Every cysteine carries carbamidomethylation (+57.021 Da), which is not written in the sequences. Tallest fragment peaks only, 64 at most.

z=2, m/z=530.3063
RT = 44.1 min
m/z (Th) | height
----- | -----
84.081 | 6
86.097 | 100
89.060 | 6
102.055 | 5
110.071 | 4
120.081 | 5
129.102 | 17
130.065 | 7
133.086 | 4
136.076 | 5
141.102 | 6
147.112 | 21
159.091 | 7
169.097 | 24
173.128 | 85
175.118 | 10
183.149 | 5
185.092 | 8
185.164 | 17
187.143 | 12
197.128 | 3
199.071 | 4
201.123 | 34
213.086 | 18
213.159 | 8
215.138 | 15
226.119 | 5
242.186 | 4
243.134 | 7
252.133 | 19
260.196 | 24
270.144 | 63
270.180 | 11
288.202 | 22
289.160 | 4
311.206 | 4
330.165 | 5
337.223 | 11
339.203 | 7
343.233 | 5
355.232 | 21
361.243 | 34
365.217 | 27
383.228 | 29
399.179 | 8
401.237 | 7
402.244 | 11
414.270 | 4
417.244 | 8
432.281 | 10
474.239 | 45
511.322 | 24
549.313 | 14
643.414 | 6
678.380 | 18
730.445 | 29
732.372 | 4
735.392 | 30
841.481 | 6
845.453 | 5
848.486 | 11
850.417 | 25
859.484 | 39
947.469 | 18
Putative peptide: SLESILEIR
How sure: 0.99
Could also be: none
Modified residues: none
Formula: C46H82N12O16
Explained intensity: 33%
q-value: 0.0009
Observed mass: 1058.598 Da
Order not shown by the fragments: S1-L2
Identified fragments:
* 86.097 = L/I immonium
* 102.055 = E immonium
* 173.128 = a(2)+
* 175.118 = y(1)+
* 201.123 = b(2)+
* 288.202 = y(2)+
* 330.165 = b(3)+
* 417.244 = y(3)+
* 643.414 = y(5)+
* 730.445 = y(6)+
* 841.481 = y(7)-H2O+
* 859.484 = y(7)+
Likely interfering peptide: IPDWFLNR/2 at m/z 530.78, with y(2)+ 289.160, y(3)+ 402.244, y(4)+ 549.313, y(5)+ 735.392, y(6)+ 850.417, y(7)+ 947.469

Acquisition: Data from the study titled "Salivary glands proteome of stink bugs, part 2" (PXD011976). Species sampled: Nezara viridula. Digested with trypsin. The experiment used Q Exactive Plus as its mass spectrometer.